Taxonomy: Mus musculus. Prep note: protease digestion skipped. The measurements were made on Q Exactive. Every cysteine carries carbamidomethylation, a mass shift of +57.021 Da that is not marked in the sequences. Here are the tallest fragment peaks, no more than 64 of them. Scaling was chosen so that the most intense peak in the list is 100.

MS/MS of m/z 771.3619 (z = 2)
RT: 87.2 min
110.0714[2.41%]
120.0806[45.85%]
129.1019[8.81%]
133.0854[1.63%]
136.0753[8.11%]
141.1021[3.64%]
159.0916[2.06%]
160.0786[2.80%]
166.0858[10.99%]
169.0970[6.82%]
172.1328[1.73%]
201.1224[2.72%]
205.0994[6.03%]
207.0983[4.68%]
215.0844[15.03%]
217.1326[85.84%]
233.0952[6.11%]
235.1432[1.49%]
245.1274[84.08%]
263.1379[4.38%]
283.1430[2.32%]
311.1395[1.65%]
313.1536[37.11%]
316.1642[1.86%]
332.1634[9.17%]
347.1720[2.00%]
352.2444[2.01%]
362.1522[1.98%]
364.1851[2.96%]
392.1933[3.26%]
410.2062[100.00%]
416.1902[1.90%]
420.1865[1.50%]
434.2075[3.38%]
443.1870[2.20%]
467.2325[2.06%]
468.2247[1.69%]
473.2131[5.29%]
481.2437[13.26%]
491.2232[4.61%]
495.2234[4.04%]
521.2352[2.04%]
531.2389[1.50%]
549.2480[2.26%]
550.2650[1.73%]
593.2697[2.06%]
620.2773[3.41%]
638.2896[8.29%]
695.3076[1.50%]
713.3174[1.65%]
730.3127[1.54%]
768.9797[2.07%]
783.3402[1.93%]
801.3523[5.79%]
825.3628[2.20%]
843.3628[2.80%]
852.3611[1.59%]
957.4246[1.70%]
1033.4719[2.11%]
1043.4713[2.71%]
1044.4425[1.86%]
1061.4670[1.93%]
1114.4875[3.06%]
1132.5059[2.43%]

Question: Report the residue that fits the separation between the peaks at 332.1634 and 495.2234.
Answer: The distance between the peaks is 163.0600, which fits the residue mass of tyrosine (Y), 163.0633.

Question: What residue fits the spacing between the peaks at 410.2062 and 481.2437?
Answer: The peaks are 71.0375 apart, matching alanine (A) with residue mass 71.0371.

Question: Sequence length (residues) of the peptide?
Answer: Residue count: 14.

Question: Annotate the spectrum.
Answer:
166.0858 y1 +F
313.1536 y2 +F
410.2062 y3 +P
481.2437 y4 +A
233.0952 b2 +MT
332.1634 b3 +V
495.2234 b4 +Y
843.3628 b8
1061.4670 b10 +FA
1132.5059 b11 +A
392.1933 y3-H2O
215.0844 b2-H2O
825.3628 b8-H2O
1043.4713 b10-H2O
1114.4875 b11-H2O
205.0994 a2
467.2325 a4
1033.4719 a10
141.1021 AP-CO internal
169.0970 AP internal
201.1224 TV internal
217.1326 PF-CO internal
235.1432 VY-CO internal
245.1274 PF internal
263.1379 VY internal
283.1430 YF-CO internal
311.1395 YF internal
316.1642 APF internal
347.1720 GFAA internal
364.1851 TVY internal
120.0806 Imm-F
136.0753 Imm-Y

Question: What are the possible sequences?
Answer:
* MTVYFGSGFAAPFF (firm)